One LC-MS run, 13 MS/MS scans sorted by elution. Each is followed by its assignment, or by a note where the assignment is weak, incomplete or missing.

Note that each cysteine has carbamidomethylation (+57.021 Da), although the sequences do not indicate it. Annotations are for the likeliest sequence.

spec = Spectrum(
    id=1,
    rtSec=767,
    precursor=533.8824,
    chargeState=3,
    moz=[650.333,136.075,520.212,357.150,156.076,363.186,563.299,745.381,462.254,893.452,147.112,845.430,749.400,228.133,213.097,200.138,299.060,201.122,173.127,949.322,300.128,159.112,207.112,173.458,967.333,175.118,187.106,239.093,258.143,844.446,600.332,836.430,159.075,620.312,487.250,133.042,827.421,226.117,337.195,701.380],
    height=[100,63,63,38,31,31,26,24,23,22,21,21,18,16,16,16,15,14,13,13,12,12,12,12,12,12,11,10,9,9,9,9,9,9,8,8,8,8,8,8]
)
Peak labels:
- 156.076: y1
- 213.097: y2
- 300.128: y3
- 357.150: y4
- 520.212: y5
- 967.333: b8
- 949.322: b8-H2O
- 207.112: a2
- 133.042: immonium C(cam)
- 136.075: immonium Y
Candidate peptides: {"YACHSTCSIYGSGH": 0.90}

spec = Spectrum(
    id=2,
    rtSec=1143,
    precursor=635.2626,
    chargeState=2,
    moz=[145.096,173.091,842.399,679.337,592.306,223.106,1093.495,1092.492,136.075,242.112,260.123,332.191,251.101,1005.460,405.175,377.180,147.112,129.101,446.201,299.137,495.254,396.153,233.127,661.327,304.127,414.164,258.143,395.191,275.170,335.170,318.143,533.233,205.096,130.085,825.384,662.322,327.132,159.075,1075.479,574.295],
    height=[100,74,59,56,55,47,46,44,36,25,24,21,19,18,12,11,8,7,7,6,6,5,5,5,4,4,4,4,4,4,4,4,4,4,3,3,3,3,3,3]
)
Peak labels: nothing assigned
Candidate peptides: unknown

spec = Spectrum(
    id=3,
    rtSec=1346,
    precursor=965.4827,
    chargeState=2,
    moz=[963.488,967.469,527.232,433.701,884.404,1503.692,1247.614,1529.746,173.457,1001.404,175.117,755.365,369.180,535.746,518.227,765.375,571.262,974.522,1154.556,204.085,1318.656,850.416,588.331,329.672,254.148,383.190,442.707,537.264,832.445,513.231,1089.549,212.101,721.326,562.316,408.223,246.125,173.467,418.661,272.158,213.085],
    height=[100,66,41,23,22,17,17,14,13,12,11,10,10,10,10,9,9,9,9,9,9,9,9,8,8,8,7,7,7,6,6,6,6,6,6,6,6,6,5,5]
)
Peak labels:
- 832.445: y8
- 974.522: y10
- 1089.549: y11
- 1247.614: y13
- 1318.656: y14
- 1529.746: y16
- 765.375: y16++
- 272.158: b3
- 254.148: b3-H2O
- 383.190: b4-H2O
Candidate peptides: {"GLTEPNAGTDAAGQQTTAVK": 0.90}

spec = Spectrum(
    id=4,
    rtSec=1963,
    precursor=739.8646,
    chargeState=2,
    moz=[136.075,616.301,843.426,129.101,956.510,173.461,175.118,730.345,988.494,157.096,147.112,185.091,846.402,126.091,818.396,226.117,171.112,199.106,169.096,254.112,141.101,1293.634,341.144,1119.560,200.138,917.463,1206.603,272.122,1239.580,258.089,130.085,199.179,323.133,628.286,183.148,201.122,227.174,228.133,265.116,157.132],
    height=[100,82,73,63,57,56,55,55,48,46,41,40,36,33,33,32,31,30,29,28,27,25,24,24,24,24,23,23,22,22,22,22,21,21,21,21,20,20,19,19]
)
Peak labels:
- 175.118: y1
- 616.301: y5
- 730.345: y6
- 843.426: y7
- 956.510: y8
- 1206.603: y10
- 1293.634: y11
- 185.091: b2
- 272.122: b3
- 254.112: b3-H2O
- 341.144: b4-H2O
- 157.096: a2
- 199.179: internal LL-CO
- 200.138: internal LN-CO
- 226.117: internal PQ
- 227.174: internal LL
- 228.133: internal LN
- 136.075: immonium Y
Candidate peptides: {"SPSSYLLNPQSER at M+1": 0.90}

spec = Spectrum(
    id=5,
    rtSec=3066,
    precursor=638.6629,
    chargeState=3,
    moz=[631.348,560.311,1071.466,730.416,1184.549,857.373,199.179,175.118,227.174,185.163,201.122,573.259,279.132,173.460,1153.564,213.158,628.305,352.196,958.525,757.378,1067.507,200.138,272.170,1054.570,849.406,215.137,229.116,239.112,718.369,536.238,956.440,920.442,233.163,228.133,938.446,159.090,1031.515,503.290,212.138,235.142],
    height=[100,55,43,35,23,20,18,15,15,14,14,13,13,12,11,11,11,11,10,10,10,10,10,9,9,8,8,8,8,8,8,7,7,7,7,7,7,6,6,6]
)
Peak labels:
- 175.118: y1
- 503.290: y4
- 560.311: y5
- 631.348: y6
- 730.416: y7
- 958.525: y9
- 239.112: b2
- 352.196: b3
- 628.305: b5
- 857.373: b8
- 956.440: b9
- 1071.466: b10
- 536.238: b10++
- 1184.549: b11
- 185.163: internal LV-CO
- 201.122: internal TV
- 213.158: internal LV
- 228.133: internal VAG
- 229.116: internal DL
Candidate peptides: {"THLFEN(+0.98)GGVDLVAGQTVR": 0.95}

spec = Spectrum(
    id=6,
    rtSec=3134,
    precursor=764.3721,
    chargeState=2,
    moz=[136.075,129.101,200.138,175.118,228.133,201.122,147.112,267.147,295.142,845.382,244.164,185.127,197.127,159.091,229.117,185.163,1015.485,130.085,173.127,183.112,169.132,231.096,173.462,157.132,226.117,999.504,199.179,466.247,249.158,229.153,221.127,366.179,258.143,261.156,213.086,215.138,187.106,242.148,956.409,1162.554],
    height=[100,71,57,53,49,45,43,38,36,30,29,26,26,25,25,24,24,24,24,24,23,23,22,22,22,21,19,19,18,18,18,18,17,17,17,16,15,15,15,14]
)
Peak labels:
- 175.118: y1
- 845.382: y7
- 1015.485: y9
- 1162.554: y10
- 295.142: b2
- 366.179: b3
- 267.147: a2
Candidate peptides: {"FFAFGINAENNQR": 0.85, "something unlisted": 0.15}

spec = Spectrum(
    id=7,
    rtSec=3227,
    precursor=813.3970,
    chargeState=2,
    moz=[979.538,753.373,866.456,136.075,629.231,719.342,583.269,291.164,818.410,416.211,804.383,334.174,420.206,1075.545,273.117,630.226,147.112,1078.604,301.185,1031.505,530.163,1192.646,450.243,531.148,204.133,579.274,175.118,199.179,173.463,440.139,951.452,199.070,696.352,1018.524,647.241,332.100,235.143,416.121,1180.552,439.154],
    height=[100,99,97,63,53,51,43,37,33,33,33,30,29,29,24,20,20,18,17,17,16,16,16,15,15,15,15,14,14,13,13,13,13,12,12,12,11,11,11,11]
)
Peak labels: nothing assigned
Candidate peptides: unassigned

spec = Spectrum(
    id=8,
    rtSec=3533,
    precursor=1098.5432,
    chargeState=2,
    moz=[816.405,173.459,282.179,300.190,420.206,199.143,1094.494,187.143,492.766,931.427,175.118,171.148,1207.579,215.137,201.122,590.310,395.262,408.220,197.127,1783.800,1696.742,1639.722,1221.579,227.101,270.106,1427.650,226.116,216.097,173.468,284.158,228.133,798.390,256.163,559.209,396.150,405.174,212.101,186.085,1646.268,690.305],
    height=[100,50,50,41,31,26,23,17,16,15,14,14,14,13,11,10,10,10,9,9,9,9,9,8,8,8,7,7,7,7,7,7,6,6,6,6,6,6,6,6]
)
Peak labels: nothing assigned
Candidate peptides: no reliable match

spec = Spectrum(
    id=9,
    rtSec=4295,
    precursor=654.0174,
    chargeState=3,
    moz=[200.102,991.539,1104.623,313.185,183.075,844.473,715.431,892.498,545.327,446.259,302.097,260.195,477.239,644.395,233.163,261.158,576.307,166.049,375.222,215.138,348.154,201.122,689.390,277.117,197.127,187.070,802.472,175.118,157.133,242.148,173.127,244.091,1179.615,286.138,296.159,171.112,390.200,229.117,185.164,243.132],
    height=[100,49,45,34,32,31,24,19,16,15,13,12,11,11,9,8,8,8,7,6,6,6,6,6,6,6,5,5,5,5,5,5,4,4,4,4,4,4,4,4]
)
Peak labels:
- 175.118: y1
- 477.239: y5
- 576.307: y6
- 689.390: y7
- 802.472: y8
- 187.070: b2
- 244.091: b3
Candidate peptides: {"DAGITN(+0.98)ADLGQVLLVGGSTR at M+2": 0.40, "DAGITNADLGQVLLVGGSTR at M+3": 0.35, "DAGITNADLGQ(+0.98)VLLVGGSTR at M+2": 0.10}

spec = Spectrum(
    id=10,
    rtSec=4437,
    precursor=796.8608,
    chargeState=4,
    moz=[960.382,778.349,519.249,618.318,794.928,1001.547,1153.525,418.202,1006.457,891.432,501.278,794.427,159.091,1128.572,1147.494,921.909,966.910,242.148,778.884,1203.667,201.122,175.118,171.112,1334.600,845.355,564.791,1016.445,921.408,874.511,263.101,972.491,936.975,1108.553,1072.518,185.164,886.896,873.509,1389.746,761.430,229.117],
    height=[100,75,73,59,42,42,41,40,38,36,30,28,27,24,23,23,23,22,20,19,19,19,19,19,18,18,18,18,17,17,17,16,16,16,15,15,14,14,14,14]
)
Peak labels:
- 175.118: y1
- 418.202: y4
- 519.249: y5
- 618.318: y6
- 778.349: y7
- 891.432: y8
- 1006.457: y9
- 1153.525: y10
- 845.355: b7
- 960.382: b8
- 886.896: b15++
- 966.910: b16++
- 1016.445: b17++
- 1147.494: b19++
- 201.122: internal VT
- 229.117: internal LD
- 263.101: internal FD
Candidate peptides: {"SACHEFLDPKPFLDDCVFDLCVTGGER": 0.90}

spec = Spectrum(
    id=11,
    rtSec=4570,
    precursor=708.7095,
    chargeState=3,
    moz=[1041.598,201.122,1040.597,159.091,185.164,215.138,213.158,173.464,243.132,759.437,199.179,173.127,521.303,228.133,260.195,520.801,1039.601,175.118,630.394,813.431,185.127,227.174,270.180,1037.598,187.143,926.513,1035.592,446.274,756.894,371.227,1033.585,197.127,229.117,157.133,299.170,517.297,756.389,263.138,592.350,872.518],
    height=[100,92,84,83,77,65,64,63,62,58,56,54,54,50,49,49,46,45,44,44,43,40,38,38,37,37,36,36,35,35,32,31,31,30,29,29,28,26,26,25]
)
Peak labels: nothing assigned
Candidate peptides: unassigned

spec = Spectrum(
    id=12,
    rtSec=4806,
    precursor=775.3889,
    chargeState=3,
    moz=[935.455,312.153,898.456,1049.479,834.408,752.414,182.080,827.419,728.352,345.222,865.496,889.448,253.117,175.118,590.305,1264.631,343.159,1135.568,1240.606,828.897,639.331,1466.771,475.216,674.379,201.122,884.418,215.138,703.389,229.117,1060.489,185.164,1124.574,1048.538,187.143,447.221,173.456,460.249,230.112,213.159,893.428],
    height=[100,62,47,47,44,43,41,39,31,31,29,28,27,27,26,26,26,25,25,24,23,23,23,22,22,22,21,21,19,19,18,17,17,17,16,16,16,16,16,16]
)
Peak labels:
- 182.080: y1
- 253.117: y2
- 728.352: b6
- 827.419: b7
- 898.456: b8
- 1240.606: b11
- 1466.771: b13
- 312.153: internal PVD
- 343.159: internal IND
- 475.216: internal PVDY
Candidate peptides: {"RDDIEVVAINDLLPVDYMAY": 0.90}

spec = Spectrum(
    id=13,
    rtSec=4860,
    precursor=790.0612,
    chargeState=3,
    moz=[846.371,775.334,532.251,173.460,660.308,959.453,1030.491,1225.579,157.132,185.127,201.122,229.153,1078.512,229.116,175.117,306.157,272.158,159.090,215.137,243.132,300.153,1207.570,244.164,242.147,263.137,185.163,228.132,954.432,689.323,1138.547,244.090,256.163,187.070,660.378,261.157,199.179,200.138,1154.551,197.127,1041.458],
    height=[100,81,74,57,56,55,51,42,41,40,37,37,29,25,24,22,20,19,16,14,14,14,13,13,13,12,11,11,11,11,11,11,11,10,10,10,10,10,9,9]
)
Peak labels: nothing assigned
Candidate peptides: not identified

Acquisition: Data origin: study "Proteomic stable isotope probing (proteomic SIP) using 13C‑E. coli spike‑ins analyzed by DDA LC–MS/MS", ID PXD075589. Benchmarking of proteomic stable isotope probing: peptides from E. coli grown with defined 13C enrichment (2%, 5%, 50%) were spiked into mouse fecal microbiome peptides at 10:1 or 100:1 ratios, in triplicate. The aim was to assess detection and atom% quantification of labeled peptides in a complex community background. Peptides were produced with trypsin as the protease. Mass spectrometer: Orbitrap Fusion. Fragmentation method: HCD.